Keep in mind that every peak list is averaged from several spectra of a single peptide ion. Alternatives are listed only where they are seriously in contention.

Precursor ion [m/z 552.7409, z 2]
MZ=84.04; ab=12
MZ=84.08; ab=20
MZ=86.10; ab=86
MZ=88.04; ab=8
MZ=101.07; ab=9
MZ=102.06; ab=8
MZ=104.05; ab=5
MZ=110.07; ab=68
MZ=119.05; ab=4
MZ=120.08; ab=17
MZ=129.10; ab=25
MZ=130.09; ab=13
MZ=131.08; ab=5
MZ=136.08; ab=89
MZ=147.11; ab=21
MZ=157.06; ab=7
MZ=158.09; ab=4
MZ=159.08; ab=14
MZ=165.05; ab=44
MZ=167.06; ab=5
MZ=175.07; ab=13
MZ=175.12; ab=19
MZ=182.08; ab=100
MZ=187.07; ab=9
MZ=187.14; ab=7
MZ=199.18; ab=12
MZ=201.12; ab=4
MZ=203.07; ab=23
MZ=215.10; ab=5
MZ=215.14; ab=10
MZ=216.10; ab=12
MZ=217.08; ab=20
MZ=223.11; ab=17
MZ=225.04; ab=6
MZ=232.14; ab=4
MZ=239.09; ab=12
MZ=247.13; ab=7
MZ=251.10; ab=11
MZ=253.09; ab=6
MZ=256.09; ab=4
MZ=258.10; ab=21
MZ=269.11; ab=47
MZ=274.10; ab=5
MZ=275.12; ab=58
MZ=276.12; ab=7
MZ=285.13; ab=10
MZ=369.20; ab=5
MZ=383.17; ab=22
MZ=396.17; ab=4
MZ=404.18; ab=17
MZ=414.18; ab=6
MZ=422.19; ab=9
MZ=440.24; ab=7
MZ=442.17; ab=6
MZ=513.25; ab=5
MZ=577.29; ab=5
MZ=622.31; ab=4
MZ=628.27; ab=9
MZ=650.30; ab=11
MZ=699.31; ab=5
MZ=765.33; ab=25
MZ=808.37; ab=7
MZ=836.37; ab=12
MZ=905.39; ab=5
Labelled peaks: 182.08 [y1] | 269.11 [y2] | 275.12 [b2] | 422.19 [b3] | 276.12 [b4 2+] | 650.30 [b5] | 765.33 [b6] | 383.17 [b6 2+] | 836.37 [b7] | 251.10 [y2-H2O] | 404.18 [b3-H2O] | 905.39 [b8-H2O] | 247.13 [a2] | 622.31 [a5] | 808.37 [a7] | 131.08 [int AS-CO] | 159.08 [int AS] | 187.07 [int DA] | 215.10 [int VD] | 256.09 [int DAS-H2O] | 274.10 [int DAS] | 285.13 [int HF] | 396.17 [int HFE-H2O] | 414.18 [int HFE] | 513.25 [int HFEV] | 84.04 [imm. E-H2O] | 88.04 [imm. D] | 102.06 [imm. E] | 110.07 [imm. H] | 120.08 [imm. F] | 136.08 [imm. Y]
Rank 1: HHFEVDASY
Estimated confidence: 99%
Modified residues: none; Molecular formula: C50H65N13O16; Monoisotopic mass: 1103.4672 Da; Stretches of unproven order: none

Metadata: Organism(s): Escherichia coli. The fragments were produced by HCD.